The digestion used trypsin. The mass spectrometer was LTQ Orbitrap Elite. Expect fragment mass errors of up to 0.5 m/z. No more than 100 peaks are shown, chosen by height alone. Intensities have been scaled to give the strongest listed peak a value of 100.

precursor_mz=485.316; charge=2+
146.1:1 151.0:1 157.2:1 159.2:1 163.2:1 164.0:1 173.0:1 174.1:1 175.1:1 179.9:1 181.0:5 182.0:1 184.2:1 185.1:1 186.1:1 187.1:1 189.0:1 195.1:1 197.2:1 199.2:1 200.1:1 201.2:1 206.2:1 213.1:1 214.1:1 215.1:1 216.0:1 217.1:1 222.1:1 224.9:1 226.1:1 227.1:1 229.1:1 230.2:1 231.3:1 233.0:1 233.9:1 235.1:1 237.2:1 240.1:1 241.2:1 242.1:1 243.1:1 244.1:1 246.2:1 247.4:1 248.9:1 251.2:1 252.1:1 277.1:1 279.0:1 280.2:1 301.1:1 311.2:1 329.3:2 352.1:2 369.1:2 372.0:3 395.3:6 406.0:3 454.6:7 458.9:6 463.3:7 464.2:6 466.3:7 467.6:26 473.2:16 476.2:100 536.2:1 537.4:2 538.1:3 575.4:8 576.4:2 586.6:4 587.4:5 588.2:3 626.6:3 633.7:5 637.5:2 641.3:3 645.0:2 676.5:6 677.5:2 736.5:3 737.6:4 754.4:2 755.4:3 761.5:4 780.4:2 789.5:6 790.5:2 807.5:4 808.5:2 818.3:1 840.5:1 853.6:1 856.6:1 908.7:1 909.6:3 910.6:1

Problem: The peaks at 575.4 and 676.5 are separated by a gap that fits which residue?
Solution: With a residue mass of 101.0, threonine (T) matches the gap of 101.1.

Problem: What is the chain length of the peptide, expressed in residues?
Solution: It contains 8 residues.

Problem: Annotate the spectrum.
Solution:
181.0,y1 +R[+6.0201]
395.3,y3 +TI
637.5,y5 +LE
736.5,y6 +V
807.5,y7 +A
575.4,b5
676.5,b6 +T
761.5,a7
476.2,precursor-18^2
576.4,b5 iso1
677.5,b6 iso1
808.5,y7 iso1

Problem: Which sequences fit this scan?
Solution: R[+6.0201]AVLETIR[+6.0201] (confidence 0.99)

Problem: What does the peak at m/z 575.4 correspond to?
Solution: At m/z 575.4: b5, corresponding to the first 5 residues (RAVLE), charge 1+.

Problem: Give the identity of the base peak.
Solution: At m/z 476.2 the ion is precursor-18^2, which denotes the whole peptide after loss of water.

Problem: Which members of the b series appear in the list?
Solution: b5 and b6.